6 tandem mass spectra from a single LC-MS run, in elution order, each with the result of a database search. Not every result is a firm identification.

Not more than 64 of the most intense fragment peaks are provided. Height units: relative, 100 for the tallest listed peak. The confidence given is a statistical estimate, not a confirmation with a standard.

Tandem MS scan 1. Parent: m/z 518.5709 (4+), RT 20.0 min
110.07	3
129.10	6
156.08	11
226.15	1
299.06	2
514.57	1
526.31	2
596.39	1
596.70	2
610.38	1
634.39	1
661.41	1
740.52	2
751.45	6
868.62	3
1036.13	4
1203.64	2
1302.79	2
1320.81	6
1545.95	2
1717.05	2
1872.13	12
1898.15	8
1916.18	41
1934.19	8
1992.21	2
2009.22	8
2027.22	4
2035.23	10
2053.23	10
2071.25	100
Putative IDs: not identified

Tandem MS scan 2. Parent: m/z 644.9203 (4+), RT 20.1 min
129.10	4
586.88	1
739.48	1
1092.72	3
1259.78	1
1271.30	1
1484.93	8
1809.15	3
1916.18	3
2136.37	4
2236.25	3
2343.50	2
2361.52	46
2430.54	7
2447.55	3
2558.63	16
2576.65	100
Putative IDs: {"SKPKKAKPVKPKAKSSAKRAGKKK": "90%"}
Formula: C115H214N38O28
Calculated mass: 2575.6490 Da
Bonds covered: 6 of 23
Source protein: Histone H1.0 (H1-0, P07305)
Location: 171-194
Identified fragments:
129.10  y1-H2O+
586.88  b11-NH3++
1092.72  b10+
1259.78  y12+
1484.93  y14+
1809.15  y17+
2136.37  y20+
2343.50  y22-H2O+
2361.52  y22+
2430.54  b23+
2576.65  precursor+

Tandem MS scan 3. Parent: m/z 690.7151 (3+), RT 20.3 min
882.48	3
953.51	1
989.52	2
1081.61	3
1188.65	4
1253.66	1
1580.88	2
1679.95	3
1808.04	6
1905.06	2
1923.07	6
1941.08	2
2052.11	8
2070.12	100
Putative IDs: {"PKRKAEGDAKGDKAKVKDE": "90%"}
Formula: C87H152N28O30
Calculated mass: 2069.1229 Da
Bonds covered: 8 of 18
Source protein: Non-histone chromosomal protein HMG-17 (HMGN2, P05204)
Location: 2-20
Identified fragments:
882.48  b8+
953.51  b9+
989.52  y9+
1081.61  b10+
1188.65  y11+
1253.66  b12+
1580.88  b15+
1679.95  b16+
1808.04  b17+
1905.06  b18-H2O+
1923.07  b18+
2070.12  precursor+

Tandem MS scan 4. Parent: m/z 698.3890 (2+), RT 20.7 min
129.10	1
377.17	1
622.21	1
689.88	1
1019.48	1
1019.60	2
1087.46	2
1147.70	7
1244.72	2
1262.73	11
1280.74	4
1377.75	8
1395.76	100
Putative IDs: {"RILKHGAKDKDD": "90%"}
Formula: C59H102N20O19
Calculated mass: 1394.7630 Da
Bonds covered: 3 of 11
Identified fragments:
377.17  y3+
689.88  precursor-NH3++
1019.60  b9+
1147.70  b10+
1244.72  b11-H2O+
1262.73  b11+
1395.76  precursor+

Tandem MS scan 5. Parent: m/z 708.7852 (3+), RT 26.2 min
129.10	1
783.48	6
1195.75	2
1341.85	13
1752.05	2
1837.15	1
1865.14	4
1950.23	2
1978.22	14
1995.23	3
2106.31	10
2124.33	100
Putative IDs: {"AKIKARDLRGKKKEELLK": "60%", "something else": "40%"}
Identified fragments:
129.10  y1-H2O+
783.48  b7+
1341.85  y11+
1752.05  b15+
1837.15  a16+
1865.14  b16+
1950.23  a17+
1978.22  b17+
2124.33  precursor+

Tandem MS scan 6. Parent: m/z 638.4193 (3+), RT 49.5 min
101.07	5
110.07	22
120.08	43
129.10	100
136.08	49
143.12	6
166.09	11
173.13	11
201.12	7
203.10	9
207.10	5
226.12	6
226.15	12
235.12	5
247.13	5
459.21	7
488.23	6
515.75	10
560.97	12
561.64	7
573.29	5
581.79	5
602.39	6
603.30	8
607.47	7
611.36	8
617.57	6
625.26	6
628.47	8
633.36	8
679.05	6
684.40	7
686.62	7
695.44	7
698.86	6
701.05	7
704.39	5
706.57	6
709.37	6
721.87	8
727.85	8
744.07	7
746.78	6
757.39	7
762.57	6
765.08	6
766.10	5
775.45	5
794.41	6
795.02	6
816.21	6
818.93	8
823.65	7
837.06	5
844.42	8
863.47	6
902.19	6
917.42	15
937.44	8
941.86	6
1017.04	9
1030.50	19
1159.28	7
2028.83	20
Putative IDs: unassigned

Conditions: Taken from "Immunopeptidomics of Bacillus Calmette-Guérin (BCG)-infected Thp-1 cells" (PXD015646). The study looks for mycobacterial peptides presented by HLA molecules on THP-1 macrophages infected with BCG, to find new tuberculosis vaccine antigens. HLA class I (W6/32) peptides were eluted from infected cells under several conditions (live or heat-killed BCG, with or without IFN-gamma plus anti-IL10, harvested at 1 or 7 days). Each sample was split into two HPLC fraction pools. The sample: organism: Homo sapiens infected with Mycobacterium bovis BCG; strain: THP-1; material: macrophage-like cells (PMA-differentiated); treatment: infection with BCG-GFP; extract: HLA class I-bound peptides (W6/32 immunoprecipitation); fraction: pooled even HPLC fractions. No protease was added before measurement. For these measurements the instrument was Orbitrap Fusion Lumos.